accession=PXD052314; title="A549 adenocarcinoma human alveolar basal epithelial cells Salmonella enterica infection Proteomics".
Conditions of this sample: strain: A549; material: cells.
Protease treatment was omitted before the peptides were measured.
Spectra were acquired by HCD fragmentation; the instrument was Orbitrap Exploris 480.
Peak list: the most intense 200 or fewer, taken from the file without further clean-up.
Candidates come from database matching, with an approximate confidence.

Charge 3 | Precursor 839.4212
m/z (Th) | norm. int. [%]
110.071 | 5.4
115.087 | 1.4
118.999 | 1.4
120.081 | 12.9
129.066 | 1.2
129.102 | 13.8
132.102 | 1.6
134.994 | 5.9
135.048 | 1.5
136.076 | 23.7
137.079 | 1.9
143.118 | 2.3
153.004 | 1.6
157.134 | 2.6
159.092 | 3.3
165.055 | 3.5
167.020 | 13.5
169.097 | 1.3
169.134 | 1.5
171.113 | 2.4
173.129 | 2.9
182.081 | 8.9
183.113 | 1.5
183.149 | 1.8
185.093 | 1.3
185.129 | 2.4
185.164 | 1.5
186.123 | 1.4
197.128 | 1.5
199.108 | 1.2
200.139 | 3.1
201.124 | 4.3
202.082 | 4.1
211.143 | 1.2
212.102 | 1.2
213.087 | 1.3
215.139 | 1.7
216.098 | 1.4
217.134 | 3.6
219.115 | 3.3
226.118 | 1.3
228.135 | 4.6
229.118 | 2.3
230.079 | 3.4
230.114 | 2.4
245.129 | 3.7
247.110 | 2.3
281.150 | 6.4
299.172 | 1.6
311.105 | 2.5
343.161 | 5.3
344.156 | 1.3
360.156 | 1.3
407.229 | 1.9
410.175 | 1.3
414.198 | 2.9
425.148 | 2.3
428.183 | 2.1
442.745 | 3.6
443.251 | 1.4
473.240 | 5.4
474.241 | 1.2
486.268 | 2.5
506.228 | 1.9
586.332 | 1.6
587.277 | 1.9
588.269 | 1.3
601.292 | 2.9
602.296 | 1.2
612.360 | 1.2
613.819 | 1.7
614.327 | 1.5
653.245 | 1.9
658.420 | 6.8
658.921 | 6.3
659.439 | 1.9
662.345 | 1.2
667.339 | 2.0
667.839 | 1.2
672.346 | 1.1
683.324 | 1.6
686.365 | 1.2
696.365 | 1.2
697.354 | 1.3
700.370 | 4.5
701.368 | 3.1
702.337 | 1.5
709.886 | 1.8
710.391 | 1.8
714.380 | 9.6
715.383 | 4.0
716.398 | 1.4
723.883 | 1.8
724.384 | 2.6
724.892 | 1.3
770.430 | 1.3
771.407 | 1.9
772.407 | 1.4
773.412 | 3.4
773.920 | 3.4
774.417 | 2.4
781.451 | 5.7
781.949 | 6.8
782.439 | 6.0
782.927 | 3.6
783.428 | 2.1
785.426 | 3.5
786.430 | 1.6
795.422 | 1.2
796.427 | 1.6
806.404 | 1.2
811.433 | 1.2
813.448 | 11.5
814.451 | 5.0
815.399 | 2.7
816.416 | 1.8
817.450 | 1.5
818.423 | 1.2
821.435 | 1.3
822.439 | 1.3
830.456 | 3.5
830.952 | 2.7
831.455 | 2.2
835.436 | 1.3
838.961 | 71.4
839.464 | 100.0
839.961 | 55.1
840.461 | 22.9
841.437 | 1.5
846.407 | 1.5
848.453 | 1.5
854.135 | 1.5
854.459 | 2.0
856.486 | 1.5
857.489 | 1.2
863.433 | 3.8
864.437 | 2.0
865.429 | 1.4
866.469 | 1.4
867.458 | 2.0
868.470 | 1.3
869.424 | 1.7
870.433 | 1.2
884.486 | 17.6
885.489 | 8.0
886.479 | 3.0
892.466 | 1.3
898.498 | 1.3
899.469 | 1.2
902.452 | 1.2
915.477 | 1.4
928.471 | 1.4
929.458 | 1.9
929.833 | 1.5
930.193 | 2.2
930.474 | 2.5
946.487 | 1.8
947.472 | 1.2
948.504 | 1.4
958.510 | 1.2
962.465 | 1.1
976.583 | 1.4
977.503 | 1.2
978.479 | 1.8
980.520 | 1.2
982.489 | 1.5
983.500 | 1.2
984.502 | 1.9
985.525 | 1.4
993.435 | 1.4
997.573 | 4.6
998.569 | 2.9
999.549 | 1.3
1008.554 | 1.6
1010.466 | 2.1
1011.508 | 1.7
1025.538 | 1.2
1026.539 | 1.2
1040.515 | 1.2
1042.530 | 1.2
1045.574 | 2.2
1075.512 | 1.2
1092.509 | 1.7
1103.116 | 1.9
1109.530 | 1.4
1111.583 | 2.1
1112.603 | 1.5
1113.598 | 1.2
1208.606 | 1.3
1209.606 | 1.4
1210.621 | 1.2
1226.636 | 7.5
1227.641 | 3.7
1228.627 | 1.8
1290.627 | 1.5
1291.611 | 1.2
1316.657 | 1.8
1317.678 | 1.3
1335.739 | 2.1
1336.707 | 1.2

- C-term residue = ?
  That is tyrosine (Y).

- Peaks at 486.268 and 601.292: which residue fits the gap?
  Peak-to-peak difference 115.024; matches aspartate (D), residue mass 115.027.

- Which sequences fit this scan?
  NSGKVDIVAINDPFIDLNYM[Oxidation]VY, 0.99

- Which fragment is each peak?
  - immonium F, 120.08
- immonium Y, 136.08
- immonium Y+i, 137.08
- y1, 182.08
- b2, 202.08
- y2, 281.15
- internal-AIN, 299.17
- internal-IND, 343.16
- internal-DPF, 360.16
- b8^2, 407.23
- y3-18, 410.18
- internal-AIND, 414.20
- internal-NYM[Oxidation], 425.15
- y3, 428.18
- b9^2, 442.75
- b9^2+i, 443.25
- internal-DPFI, 473.24
- internal-DPFI+i, 474.24
- b5, 486.27
- internal-DLNY, 506.23
- b6, 601.29
- b6+i, 602.30
- b12^2, 613.82
- b13^2, 662.35
- b7-18, 696.37
- b7-17, 697.35
- internal-PFIDLN, 700.37
- internal-PFIDLN+i, 701.37
- b7, 714.38
- b7+i, 715.38
- b8-17, 796.43
- b8, 813.45
- b8+i, 814.45
- b16-17^2, 841.44
- a9, 856.49
- a9+i, 857.49
- b9-18, 866.47
- b9-17, 867.46
- b9, 884.49
- b9+i, 885.49
- y8-64, 982.49
- y8-64+i, 983.50
- b10, 997.57
- b10+i, 998.57
- b12-17, 1209.61
- b12, 1226.64
- b12+i, 1227.64
- y10, 1290.63